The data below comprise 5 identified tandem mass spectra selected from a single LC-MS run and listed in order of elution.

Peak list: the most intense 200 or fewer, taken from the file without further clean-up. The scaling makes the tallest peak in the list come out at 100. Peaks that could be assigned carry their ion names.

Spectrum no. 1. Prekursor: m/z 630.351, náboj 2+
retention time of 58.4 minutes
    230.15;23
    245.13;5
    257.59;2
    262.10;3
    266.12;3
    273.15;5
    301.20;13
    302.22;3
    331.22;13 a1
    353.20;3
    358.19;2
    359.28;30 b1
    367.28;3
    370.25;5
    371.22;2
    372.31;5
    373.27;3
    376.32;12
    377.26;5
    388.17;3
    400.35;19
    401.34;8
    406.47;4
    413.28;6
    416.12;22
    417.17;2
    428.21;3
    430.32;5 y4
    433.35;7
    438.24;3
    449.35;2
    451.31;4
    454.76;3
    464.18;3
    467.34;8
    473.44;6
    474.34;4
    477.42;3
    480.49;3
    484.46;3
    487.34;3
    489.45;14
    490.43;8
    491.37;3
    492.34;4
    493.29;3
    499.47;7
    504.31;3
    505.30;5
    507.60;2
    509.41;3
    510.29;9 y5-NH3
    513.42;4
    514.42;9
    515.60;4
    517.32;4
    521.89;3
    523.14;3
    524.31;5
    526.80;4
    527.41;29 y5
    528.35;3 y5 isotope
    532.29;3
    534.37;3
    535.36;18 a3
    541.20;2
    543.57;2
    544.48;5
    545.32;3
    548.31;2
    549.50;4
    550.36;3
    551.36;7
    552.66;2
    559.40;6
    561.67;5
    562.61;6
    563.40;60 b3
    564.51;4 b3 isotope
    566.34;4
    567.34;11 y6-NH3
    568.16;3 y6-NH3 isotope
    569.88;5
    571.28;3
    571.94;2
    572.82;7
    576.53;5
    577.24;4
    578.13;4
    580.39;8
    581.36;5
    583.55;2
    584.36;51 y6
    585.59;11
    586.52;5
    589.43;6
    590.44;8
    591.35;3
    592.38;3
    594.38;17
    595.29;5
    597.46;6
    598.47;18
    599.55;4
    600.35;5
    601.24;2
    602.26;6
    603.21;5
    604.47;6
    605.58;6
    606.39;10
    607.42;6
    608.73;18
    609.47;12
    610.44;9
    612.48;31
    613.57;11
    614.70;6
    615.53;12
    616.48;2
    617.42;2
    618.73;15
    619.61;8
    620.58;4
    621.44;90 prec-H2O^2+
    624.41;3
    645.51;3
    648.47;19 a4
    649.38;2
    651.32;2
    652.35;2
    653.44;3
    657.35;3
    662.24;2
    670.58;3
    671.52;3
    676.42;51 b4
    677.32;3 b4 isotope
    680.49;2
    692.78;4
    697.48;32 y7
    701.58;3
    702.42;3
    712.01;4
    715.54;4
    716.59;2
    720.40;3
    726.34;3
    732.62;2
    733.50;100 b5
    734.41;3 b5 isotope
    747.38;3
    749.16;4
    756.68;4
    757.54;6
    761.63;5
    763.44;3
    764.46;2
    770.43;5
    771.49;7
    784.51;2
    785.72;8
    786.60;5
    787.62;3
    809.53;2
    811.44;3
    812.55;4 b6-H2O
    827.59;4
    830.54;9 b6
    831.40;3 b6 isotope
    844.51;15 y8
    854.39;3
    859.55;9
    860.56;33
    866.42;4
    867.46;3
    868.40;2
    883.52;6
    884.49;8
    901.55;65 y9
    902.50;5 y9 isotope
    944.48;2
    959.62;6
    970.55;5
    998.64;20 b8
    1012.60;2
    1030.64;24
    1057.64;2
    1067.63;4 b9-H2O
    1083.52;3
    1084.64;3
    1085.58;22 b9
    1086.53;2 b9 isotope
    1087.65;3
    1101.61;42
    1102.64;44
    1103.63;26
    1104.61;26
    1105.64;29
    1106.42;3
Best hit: [+229.1629]-EGFLGPPASR
Reliability: 99%
Other possibilities: none
Molecular formula: C54[13C]4H91N14[15N]O16 | Intensity explained: 39% | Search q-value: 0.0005 | Source protein: Lysine-specific demethylase 6B (KDM6B, O15054) | Organism: Homo sapiens

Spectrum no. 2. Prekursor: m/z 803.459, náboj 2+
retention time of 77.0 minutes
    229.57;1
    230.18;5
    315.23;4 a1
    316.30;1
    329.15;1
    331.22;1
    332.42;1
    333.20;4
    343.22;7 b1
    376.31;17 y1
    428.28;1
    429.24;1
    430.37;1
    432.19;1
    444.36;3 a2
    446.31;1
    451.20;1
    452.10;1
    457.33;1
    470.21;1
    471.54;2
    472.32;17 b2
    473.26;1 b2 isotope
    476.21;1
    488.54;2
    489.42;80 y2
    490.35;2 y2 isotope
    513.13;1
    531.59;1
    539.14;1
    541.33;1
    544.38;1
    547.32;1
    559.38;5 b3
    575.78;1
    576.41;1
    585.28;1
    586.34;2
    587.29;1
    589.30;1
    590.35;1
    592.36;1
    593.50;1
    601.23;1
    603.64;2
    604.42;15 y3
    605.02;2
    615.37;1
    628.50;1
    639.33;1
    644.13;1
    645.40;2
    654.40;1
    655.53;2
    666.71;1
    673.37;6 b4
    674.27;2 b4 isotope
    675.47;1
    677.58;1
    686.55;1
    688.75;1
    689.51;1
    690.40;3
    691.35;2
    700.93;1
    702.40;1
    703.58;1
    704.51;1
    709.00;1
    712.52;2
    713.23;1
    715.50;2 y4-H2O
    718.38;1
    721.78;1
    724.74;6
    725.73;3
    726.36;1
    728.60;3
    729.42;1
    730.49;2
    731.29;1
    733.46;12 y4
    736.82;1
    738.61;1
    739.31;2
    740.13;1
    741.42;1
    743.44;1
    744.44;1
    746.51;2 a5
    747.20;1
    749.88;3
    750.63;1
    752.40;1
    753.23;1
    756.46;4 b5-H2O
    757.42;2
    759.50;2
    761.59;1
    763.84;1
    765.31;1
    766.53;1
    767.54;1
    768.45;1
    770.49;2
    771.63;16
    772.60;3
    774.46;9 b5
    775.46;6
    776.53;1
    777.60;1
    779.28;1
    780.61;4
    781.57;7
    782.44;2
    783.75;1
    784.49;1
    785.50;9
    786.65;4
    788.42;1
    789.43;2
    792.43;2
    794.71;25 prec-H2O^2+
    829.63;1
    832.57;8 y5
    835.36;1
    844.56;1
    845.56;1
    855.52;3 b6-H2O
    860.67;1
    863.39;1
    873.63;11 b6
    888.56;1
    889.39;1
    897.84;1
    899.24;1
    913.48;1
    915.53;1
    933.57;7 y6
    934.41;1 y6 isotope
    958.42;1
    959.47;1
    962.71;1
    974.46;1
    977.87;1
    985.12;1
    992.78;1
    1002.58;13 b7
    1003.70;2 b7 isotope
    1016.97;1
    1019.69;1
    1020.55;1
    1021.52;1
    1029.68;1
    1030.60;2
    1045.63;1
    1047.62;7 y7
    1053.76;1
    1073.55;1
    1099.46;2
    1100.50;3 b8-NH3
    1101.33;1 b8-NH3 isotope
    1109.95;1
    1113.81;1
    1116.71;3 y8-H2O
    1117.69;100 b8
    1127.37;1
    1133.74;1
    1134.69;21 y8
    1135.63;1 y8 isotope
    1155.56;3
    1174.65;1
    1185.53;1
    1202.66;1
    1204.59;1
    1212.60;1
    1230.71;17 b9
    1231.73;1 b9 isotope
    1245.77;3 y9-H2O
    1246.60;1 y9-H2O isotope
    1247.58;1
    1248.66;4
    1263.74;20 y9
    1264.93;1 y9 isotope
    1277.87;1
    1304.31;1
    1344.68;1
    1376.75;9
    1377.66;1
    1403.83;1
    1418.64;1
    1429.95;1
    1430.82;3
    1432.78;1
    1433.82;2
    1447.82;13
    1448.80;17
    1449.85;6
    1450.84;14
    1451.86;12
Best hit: [+229.1629]-IESNTVEDIK[+229.1629]
Reliability: 99%
Other possibilities: none
Molecular formula: C64[13C]8H122N14[15N]2O24 | Intensity explained: 60% | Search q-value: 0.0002 | Source protein: Centrosomal protein of 162 kDa (CEP162, Q5TB80) | Organism: Homo sapiens

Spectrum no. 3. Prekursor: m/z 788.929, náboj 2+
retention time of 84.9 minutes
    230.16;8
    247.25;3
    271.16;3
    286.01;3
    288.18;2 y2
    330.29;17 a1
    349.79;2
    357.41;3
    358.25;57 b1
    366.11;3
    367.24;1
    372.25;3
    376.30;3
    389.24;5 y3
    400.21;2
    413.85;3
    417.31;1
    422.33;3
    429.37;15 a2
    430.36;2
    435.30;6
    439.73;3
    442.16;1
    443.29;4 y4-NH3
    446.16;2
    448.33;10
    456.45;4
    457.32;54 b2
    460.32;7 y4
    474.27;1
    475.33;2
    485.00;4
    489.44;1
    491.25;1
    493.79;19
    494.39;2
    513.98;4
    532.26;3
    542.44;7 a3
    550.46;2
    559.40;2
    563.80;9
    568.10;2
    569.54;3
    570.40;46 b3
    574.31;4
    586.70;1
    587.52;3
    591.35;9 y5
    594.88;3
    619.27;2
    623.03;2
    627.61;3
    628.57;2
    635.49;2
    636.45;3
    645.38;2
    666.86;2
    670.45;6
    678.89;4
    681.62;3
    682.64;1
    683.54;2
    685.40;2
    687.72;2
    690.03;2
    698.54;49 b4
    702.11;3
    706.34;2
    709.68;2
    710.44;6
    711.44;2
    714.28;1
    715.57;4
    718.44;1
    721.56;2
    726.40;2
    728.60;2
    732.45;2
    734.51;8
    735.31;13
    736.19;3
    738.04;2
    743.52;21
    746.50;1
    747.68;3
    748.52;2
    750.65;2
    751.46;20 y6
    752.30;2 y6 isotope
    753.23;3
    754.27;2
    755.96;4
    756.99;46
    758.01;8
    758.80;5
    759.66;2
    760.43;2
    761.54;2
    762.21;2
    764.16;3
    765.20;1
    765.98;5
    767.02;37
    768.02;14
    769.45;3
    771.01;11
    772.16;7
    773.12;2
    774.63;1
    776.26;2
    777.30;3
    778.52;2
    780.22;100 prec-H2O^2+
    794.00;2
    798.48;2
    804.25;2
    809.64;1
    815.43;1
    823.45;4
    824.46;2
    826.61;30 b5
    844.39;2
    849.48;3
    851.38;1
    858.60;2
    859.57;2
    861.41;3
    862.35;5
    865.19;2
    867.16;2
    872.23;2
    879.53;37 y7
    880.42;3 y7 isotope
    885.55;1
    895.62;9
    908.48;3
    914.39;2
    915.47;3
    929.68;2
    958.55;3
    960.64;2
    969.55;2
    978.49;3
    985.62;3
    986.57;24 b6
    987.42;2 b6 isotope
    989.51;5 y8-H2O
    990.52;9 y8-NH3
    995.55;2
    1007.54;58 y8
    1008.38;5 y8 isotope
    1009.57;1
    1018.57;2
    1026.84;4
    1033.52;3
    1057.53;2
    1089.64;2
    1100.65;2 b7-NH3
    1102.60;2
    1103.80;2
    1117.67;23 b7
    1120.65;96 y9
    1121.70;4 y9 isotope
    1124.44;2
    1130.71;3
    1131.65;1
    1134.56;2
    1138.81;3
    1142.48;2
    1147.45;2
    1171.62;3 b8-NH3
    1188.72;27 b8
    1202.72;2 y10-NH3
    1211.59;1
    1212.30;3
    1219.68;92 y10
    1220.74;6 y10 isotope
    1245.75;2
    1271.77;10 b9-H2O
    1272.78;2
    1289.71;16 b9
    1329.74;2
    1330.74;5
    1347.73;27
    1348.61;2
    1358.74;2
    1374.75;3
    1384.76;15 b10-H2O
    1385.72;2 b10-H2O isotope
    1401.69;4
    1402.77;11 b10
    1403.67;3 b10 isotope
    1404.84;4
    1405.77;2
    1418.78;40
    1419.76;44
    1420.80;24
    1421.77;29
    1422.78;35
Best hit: [+229.1629]-QVLQQC[+57.0215]MATLR
Reliability: 99%
Other possibilities: none
Molecular formula: C63[13C]4H118N19[15N]O19S2 | Intensity explained: 54% | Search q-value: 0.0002 | Source protein: Lysine-specific histone demethylase 2 (KDM1B, Q8NB78) | Organism: Homo sapiens

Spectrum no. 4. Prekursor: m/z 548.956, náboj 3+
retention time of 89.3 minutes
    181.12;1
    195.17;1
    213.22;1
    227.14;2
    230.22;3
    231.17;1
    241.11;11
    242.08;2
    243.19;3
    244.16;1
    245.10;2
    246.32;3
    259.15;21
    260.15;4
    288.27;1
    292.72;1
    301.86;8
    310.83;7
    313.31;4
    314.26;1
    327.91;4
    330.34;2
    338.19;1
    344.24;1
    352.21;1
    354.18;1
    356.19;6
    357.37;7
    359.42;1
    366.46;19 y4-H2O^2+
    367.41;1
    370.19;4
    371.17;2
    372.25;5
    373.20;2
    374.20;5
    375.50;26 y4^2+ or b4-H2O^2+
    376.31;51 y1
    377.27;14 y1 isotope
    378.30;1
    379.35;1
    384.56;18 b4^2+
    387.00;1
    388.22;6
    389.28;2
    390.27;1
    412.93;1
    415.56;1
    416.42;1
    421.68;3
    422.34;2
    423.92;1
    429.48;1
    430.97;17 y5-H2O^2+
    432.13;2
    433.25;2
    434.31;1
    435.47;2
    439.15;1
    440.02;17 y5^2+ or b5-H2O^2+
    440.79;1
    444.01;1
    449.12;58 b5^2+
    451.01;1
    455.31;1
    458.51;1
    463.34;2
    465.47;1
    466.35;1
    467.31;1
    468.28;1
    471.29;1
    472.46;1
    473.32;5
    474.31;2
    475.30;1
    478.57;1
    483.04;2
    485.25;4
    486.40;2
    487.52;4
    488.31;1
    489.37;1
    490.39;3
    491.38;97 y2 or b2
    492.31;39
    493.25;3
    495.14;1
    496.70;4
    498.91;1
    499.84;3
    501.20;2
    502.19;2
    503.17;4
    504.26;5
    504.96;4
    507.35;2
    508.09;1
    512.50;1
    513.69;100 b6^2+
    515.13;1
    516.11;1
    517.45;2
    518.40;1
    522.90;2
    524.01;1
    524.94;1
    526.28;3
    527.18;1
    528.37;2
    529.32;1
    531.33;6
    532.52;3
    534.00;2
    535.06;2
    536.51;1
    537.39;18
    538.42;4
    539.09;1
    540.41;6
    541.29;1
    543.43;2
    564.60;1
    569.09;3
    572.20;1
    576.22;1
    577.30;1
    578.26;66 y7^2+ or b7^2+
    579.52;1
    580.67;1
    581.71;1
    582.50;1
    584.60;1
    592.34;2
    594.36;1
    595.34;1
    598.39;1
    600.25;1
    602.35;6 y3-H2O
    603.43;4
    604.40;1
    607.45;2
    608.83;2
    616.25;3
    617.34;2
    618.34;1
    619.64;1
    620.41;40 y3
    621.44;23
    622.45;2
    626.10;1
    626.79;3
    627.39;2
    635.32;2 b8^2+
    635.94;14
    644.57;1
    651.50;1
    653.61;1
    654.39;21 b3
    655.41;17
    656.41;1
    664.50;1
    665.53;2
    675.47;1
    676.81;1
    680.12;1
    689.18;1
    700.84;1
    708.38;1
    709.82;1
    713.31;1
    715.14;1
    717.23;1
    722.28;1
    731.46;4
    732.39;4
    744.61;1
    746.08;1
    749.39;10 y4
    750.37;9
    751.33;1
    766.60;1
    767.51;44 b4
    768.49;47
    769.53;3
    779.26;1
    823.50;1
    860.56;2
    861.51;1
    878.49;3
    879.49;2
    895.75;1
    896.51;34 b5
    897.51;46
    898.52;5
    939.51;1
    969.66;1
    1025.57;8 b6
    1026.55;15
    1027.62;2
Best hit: [+229.1629]-NFYLEEEDK[+229.1629]
Reliability: 99%
Other possibilities: none
Molecular formula: C69[13C]8H115N13[15N]2O24 | Intensity explained: 53% | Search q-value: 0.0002 | Source protein: Deoxynucleotidyltransferase terminal-interacting protein 2 (DNTTIP2, Q5QJE6) | Organism: Homo sapiens

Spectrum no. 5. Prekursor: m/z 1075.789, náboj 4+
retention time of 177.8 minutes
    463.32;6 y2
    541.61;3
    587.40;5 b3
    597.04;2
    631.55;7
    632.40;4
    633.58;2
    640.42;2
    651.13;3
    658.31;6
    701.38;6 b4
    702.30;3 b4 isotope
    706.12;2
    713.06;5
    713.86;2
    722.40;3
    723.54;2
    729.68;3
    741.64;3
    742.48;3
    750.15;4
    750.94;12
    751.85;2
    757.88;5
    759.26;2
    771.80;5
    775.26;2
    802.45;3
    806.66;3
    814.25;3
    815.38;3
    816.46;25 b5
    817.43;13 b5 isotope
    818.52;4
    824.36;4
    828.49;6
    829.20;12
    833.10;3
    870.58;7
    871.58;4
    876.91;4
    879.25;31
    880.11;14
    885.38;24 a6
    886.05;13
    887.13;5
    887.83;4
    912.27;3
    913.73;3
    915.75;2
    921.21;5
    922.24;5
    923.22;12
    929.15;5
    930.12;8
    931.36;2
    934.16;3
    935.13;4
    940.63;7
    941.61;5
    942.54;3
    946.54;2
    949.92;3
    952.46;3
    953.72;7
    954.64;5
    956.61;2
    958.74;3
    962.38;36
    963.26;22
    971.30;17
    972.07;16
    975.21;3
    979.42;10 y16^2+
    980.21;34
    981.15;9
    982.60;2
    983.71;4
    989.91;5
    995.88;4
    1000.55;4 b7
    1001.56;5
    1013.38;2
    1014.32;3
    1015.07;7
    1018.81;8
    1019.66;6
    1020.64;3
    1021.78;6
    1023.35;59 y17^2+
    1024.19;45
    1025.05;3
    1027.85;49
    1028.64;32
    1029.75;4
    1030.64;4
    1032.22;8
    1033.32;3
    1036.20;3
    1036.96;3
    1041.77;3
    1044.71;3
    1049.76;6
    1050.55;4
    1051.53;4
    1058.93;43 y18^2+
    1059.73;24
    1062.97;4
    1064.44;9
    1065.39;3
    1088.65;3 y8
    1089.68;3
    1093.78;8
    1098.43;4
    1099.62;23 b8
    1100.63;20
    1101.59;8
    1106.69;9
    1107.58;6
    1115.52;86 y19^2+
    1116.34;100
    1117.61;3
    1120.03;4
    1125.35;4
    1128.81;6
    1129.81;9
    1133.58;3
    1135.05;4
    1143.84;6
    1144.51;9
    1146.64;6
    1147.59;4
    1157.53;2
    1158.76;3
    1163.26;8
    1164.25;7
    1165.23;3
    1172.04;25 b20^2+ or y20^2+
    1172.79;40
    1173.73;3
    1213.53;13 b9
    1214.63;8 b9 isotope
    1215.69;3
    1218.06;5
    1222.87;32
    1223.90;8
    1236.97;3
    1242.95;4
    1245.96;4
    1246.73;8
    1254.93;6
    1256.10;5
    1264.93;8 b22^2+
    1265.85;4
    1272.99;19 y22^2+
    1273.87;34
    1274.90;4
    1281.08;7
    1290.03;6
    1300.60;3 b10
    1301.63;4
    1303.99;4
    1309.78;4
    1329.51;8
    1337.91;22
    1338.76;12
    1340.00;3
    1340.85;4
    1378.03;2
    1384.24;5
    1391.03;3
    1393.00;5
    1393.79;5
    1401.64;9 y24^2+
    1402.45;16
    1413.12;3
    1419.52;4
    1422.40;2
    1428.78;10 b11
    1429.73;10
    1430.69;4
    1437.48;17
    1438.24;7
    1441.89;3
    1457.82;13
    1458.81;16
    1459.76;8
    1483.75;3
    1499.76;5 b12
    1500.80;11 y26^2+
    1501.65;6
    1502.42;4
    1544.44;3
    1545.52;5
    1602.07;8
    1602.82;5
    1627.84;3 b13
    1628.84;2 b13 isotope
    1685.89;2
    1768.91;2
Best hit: [+229.1629]-DLENDPSVNSQAQETTIIASNAEEAEILHSAC[+57.0215]GLSK[+229.1629]
Reliability: 98%
Other possibilities: none
Molecular formula: C174[13C]8H297N47[15N]2O68S | Intensity explained: 24% | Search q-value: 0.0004 | Source protein: Torsin-1A-interacting protein 2 (TOR1AIP2, Q8NFQ8) | Organism: Homo sapiens

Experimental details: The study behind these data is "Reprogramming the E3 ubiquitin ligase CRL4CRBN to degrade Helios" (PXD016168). Organism(s): Homo sapiens. Conditions of this sample: run type: fraction series; strain: Jurkat; material: cells; health: T-cell acute lymphoblastic leukemia cell line; time: 4 hours; tmt channels: vehicle (DMSO) x3, ALV1 1 µM, ALV2 1 µM; fraction: 24. Peptides were generated by digestion with trypsin. Fragment spectra were generated by CID and measured on Orbitrap Fusion Lumos. The fragment scans are low resolution (about ±0.5 m/z).